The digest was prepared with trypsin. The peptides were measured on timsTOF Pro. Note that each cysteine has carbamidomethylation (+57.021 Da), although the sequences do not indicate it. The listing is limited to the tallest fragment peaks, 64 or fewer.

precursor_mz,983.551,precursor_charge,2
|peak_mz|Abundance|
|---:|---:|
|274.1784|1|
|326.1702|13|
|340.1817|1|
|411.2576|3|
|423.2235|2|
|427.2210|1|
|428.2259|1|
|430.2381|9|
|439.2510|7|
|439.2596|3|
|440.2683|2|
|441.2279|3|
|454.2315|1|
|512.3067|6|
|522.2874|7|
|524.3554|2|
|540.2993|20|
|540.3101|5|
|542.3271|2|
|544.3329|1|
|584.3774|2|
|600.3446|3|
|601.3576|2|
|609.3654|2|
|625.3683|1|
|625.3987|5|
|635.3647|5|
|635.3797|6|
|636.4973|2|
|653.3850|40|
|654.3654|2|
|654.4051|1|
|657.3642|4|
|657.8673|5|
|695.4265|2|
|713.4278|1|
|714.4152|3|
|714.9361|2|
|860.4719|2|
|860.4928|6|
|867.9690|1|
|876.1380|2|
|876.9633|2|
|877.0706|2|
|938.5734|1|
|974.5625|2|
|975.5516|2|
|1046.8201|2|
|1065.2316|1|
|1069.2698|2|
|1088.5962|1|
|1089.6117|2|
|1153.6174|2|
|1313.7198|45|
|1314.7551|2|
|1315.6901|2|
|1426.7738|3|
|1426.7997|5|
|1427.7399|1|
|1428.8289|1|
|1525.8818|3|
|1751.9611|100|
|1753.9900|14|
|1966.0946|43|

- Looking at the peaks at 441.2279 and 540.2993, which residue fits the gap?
  The gap is 99.0714, which matches valine (V), residue mass 99.0684.

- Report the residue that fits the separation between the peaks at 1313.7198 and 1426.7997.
  Difference 113.0799, in line with leucine or isoleucine (L/I) (residue mass 113.0841).

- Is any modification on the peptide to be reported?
  Nope.

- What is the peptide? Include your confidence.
  TLPEVLPGADIFLGLSAPR, 0.99

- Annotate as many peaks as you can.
  * 326.1702 = int. PEV
* 423.2235 = b4-H2O
* 430.2381 = y4
* 439.2510 = int. LPEV
* 441.2279 = b4
* 454.2315 = int. PGADI
* 512.3067 = a5
* 522.2874 = b5-H2O
* 540.2993 = b5
* 600.3446 = y6
* 635.3797 = b6-H2O
* 653.3850 = b6
* 657.3642 = y13(2+)
* 657.8673 = y13(2+) 13C
* 695.4265 = y7-H2O
* 713.4278 = y7
* 860.4928 = y8
* 867.9690 = y17-NH3(2+)
* 1088.5962 = y10
* 1313.7198 = y13
* 1426.7997 = y14
* 1525.8818 = y15
* 1751.9611 = y17
* 1966.0946 = precursor

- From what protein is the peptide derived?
  NADP-dependent malic enzyme (B7Z12_04420, A0A258DCZ0), residues 248 to 266 (not unique: other genes encoding it, 1).

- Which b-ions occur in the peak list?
  b4, b5 and b6.

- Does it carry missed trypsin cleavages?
  Count: 0.

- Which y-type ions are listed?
  y4, y6, y7, y8, y10, y13, y14, y15 and y17.